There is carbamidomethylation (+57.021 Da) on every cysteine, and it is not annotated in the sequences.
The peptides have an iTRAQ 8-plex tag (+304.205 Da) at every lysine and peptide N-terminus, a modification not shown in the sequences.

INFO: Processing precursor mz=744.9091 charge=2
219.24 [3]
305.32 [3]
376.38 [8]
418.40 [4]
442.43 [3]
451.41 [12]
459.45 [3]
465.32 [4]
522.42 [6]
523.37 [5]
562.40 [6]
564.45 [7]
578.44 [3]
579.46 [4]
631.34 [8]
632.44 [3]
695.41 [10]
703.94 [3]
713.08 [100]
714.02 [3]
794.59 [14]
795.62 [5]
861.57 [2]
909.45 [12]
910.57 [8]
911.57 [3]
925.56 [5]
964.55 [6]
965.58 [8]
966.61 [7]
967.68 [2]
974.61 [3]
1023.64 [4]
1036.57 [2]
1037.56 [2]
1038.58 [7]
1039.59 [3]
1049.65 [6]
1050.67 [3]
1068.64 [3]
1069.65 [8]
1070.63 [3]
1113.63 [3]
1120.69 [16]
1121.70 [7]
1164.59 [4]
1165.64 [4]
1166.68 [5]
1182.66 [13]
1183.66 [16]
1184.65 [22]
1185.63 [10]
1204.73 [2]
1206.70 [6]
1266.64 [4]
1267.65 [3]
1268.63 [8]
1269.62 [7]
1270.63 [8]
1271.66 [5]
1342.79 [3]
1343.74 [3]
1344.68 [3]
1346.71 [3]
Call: AM(+15.99)GDTEIK
P(correct): 99%
Mods: oxidation on M2 | Molecular formula: C49[13C]14H109N15[15N]2O21S | Precursor error: -5.3 ppm | Backbone bonds with an ion: 6 of 7 | Protein match: Coatomer subunit beta' (Copb2, O35142) | Location: 329-336 | Neutral mass: 1487.804 Da | Residues whose order the peaks leave open: T5-E6
Interpreted peaks: 376.38 b1 | 451.41 y1 | 523.37 b2 | 562.40 b3-18 | 564.45 y2 | 695.41 b4 | 794.59 y4 | 795.62 y4 13C | 909.45 y5 | 910.57 y5 13C | 925.56 b6 | 1038.58 b7 | 1039.59 b7 13C | 1113.63 y7

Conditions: The material is from Rattus rattus. Experimental condition: material: INS-1E insulinoma cells; strain: INS-1E. Protease for the digest: trypsin. Spectra were acquired by CID fragmentation; the instrument was LTQ Orbitrap Velos. Fragment m/z values are accurate only to about 0.5.